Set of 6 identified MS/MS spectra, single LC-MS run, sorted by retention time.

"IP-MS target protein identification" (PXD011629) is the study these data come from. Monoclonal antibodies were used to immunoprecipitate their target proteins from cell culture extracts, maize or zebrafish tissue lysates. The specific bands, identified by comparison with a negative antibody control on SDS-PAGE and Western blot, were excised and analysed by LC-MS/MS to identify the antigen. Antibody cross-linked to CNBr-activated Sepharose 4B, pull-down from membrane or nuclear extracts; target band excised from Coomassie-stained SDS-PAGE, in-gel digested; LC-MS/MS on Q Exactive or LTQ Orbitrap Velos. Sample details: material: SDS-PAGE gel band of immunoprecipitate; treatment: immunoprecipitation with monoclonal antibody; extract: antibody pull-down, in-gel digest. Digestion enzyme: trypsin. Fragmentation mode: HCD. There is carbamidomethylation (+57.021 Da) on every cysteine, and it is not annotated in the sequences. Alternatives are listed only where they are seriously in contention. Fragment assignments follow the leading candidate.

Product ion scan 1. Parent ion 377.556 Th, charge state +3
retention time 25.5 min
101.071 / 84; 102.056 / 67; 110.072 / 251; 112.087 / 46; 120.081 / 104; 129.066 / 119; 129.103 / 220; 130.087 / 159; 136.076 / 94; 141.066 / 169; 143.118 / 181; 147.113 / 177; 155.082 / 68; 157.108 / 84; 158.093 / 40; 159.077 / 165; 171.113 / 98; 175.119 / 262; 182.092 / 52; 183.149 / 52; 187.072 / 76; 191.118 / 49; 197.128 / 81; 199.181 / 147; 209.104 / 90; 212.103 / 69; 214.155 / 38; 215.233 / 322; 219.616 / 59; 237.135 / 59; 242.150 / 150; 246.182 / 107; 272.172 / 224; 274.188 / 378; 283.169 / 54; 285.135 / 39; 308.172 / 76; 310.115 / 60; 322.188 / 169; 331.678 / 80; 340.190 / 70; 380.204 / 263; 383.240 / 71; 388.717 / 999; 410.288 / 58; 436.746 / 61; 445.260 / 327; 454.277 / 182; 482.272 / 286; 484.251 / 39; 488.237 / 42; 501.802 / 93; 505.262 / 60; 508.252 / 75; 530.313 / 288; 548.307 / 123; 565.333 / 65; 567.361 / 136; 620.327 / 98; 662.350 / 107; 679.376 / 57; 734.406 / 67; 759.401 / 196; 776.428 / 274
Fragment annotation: {"y1": 175.12, "y2": 272.17, "y4": 565.33, "y4 2+": 283.17, "y5": 679.38, "y5 2+": 340.19, "y6": 776.43, "y6 2+": 388.72, "y7 2+": 445.26, "y8 2+": 501.80, "y9 2+": 530.31, "b2": 129.07, "b3": 242.15, "y1-H2O": 157.11, "y1-NH3": 158.09, "y4-NH3": 548.31, "y5-NH3": 662.35, "y5-NH3 2+": 331.68, "y6-NH3": 759.40, "y6-NH3 2+": 380.20, "y7-NH3 2+": 436.75, "a2": 101.07, "a3": 214.16, "int(GL-CO)": 143.12, "int(GL)": 171.11, "int(PN)": 212.10, "int(PNHR)": 505.26, "Imm-H": 110.07, "Imm-R-NH3": 112.09}
Candidate: AGLLPNHRPR, probability 99%
PTMs: none; Backbone bonds with an ion: 8 of 9; Source protein: Large ribosomal subunit protein mL66 (MRPS18A, Q9NVS2); Protein positions: 125-134; Measured neutral mass: 1129.646 Da

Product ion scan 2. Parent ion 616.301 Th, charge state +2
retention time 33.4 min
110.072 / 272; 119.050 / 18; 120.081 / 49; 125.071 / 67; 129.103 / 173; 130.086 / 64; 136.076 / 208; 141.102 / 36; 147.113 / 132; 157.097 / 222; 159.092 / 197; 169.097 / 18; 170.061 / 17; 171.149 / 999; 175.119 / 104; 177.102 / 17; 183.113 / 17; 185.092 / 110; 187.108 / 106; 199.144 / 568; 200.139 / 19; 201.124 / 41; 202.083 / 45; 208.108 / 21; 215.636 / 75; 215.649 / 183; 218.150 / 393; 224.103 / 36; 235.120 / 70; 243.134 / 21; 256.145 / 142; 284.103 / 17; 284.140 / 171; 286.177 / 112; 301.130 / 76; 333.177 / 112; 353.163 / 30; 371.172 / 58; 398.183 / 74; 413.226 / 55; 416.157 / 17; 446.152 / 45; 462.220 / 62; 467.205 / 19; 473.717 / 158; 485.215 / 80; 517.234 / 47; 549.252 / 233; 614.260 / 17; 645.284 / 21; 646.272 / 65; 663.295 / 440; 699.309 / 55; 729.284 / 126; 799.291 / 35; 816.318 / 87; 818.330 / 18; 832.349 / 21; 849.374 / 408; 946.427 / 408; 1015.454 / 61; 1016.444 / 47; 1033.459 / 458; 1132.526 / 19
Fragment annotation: {"y1": 147.11, "y2": 218.15, "y3": 333.18, "y4": 462.22, "y5": 549.25, "y6": 663.30, "y7": 849.37, "y8": 946.43, "y8 2+": 473.72, "y9": 1033.46, "y9 2+": 517.23, "y10": 1132.53, "b2": 199.14, "b3": 286.18, "y1-H2O": 129.10, "y1-NH3": 130.09, "y2-H2O": 200.14, "y2-NH3": 201.12, "y6-H2O": 645.28, "y6-NH3": 646.27, "y7-NH3": 832.35, "y9-H2O": 1015.45, "a2": 171.15, "int(SP-CO)": 157.10, "int(VS-H2O)": 169.10, "int(SP)": 185.09, "int(VS)": 187.11, "int(NS)": 202.08, "int(PW-CO)": 256.15, "int(PW)": 284.14, "int(WN)": 301.13, "int(SPW-H2O)": 353.16, "int(SPW)": 371.17, "int(PWN)": 398.18, "int(NSED)": 446.15, "int(SPWN)": 485.22, "int(PWNSE)": 614.26, "int(PWNSED)": 729.28, "Imm-W": 159.09}
Candidate: VVSPWNSEDAK, probability 99%
PTMs: none; Backbone bonds with an ion: 10 of 10; Source protein: Pyruvate dehydrogenase E1 component subunit beta, mitochondrial (PDHB, P11177); Protein positions: 174-184; Measured neutral mass: 1230.587 Da

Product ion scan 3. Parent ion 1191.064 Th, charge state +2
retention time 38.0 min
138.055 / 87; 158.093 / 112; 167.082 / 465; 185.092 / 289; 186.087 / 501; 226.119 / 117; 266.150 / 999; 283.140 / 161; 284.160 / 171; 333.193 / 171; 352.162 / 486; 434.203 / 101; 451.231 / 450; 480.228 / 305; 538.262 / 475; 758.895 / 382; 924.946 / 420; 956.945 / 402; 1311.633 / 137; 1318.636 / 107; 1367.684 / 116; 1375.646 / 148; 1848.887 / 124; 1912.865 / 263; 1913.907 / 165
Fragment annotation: {"y2": 333.19, "y3": 480.23, "y16 2+": 956.95, "b2": 186.09, "b3": 283.14, "y11-CH4SO": 1311.63, "y16-CH4SO": 1848.89, "y16-CH4SO 2+": 924.95, "b4-H2O": 352.16, "b5-H2O": 451.23, "a2": 158.09, "int(PS-H2O)": 167.08, "int(PS)": 185.09, "int(PQ)": 226.12, "int(PSV-H2O)": 266.15, "int(PSV)": 284.16, "int(PPQNT)": 538.26}
Candidate: NAPSVPPQNTPQEAQQVDM(+15.99)WK, probability 85% or NAPSVPPQNSPQEAQQVEM(+15.99)WK, probability 5%
More than one peptide fits the precursor and some of the fragments.
PTMs: oxidation on M19; Backbone bonds with an ion: 5 of 20; Source protein: Cleavage stimulation factor subunit 3 (CSTF3, Q12996); Protein positions: 233-253; Measured neutral mass: 2380.113 Da

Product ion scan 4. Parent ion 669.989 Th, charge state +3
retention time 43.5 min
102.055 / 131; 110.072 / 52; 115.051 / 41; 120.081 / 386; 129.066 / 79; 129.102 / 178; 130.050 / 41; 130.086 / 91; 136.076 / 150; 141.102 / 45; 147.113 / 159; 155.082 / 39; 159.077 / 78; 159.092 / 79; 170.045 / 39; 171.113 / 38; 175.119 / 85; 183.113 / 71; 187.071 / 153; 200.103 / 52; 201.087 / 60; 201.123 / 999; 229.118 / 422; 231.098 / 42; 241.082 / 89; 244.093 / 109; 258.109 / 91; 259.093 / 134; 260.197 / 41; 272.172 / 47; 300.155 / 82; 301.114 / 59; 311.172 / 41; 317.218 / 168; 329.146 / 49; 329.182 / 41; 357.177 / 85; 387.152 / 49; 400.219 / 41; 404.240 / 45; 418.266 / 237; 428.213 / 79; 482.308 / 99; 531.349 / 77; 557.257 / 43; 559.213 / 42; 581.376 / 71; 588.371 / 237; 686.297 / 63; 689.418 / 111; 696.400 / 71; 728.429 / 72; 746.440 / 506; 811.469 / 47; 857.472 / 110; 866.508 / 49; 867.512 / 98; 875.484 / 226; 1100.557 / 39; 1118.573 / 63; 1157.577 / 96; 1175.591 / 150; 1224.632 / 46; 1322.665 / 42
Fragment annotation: {"y1": 147.11, "y2": 260.20, "y3": 317.22, "y4": 418.27, "y5": 531.35, "y6": 588.37, "y7": 689.42, "y8": 746.44, "y9": 875.48, "y12": 1118.57, "y13": 1175.59, "y14": 1322.67, "b2": 229.12, "b3": 300.16, "b4": 357.18, "b5": 428.21, "b6": 557.26, "b7": 686.30, "y1-H2O": 129.10, "y1-NH3": 130.09, "y8-H2O": 728.43, "y9-H2O": 857.47, "y12-H2O": 1100.56, "y13-H2O": 1157.58, "a2": 201.12, "a4": 329.18, "a5": 400.22, "int(GG)": 115.05, "int(AG)": 129.07, "int(GT)": 159.08, "int(GL)": 171.11, "int(GE)": 187.07, "int(AGA)": 200.10, "int(AE)": 201.09, "int(EE-CO)": 231.10, "int(EE-H2O)": 241.08, "int(GGE)": 244.09, "int(GAE)": 258.11, "int(EE)": 259.09, "int(GGGE)": 301.11, "int(AGAE)": 329.15, "int(GAEE)": 387.15, "Imm-E": 102.06, "Imm-F": 120.08}
Candidate: DLAGAEEFGGGEEGTGLTGIK, probability 99%
PTMs: none; Backbone bonds with an ion: 17 of 20; Source protein: Box C/D snoRNA protein 1 (ZNHIT6, Q9NWK9); Protein positions: 35-55; Measured neutral mass: 2006.945 Da

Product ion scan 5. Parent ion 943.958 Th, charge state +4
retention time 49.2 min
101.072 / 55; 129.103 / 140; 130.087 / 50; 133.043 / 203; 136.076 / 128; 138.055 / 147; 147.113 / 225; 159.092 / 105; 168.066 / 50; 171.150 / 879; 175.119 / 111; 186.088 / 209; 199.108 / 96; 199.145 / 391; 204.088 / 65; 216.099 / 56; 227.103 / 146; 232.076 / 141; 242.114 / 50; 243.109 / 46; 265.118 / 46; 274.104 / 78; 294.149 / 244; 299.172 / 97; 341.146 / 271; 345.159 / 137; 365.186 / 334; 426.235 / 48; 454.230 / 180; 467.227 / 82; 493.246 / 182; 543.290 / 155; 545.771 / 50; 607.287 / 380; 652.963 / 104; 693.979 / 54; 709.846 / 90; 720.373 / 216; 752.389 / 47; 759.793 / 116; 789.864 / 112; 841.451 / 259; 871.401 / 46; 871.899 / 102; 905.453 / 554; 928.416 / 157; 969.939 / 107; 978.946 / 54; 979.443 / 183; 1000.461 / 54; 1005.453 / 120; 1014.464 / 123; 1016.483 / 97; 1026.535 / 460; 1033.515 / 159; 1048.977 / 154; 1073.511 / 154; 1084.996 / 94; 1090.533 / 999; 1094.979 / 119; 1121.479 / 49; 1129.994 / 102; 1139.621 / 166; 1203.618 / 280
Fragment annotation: {"y1": 147.11, "y2": 294.15, "y3": 365.19, "y4": 493.25, "y5": 607.29, "y6": 720.37, "y8": 905.45, "y9": 1033.52, "y10": 1090.53, "y10 2+": 545.77, "y11": 1203.62, "b2": 199.15, "y1-H2O": 129.10, "y1-NH3": 130.09, "y5-CH4SO": 543.29, "y8-CH4SO": 841.45, "y9-NH3": 1016.48, "y10-CH4SO": 1026.54, "y10-NH3": 1073.51, "y11-CH4SO": 1139.62, "a2": 171.15, "int(GQ)": 186.09, "int(PE-CO)": 199.11, "int(NT)": 216.10, "int(PE)": 227.10, "int(AC)": 232.08, "int(NQ)": 243.11, "int(GLQ)": 299.17, "int(PEN)": 341.15, "int(CAL)": 345.16, "int(PENL)": 454.23, "Imm-Q": 101.07, "Imm-C(cam)": 133.04, "Imm-Y": 136.08}
Candidate: VVPENLGLQEGTHELCYNTACALIGQGQLNQAM(+15.99)K, probability 90%
PTMs: oxidation on M33; Backbone bonds with an ion: 11 of 33; Source protein: Signal recognition particle subunit SRP72 (SRP72, O76094); Protein positions: 164-197; Measured neutral mass: 3771.803 Da

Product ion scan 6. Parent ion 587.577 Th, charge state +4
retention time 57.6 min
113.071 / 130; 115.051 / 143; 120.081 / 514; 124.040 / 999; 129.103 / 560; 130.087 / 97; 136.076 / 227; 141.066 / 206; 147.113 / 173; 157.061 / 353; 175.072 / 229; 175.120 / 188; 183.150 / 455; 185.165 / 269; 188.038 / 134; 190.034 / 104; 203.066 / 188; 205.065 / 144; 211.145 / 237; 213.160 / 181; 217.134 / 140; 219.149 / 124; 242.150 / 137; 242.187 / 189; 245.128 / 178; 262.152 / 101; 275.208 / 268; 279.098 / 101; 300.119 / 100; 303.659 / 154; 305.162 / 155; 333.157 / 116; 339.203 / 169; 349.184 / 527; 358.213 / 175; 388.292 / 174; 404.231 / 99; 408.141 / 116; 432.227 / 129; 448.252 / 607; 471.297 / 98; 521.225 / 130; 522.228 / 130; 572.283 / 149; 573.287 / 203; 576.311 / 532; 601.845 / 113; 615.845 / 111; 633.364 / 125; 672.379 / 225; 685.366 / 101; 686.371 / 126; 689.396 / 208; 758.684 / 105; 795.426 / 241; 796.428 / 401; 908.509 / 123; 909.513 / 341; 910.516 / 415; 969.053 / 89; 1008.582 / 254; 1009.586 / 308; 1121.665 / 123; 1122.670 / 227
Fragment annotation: {"y1": 175.12, "y2": 262.15, "y3": 349.18, "y4": 448.25, "y5": 576.31, "y6": 689.40, "b2": 203.07, "b3": 300.12, "a2": 175.07, "int(PIQ)": 339.20}
Candidate: SDPIQLEIHRGWLLLQVSSR, probability 90%
PTMs: none; Backbone bonds with an ion: 8 of 19; Measured neutral mass: 2346.279 Da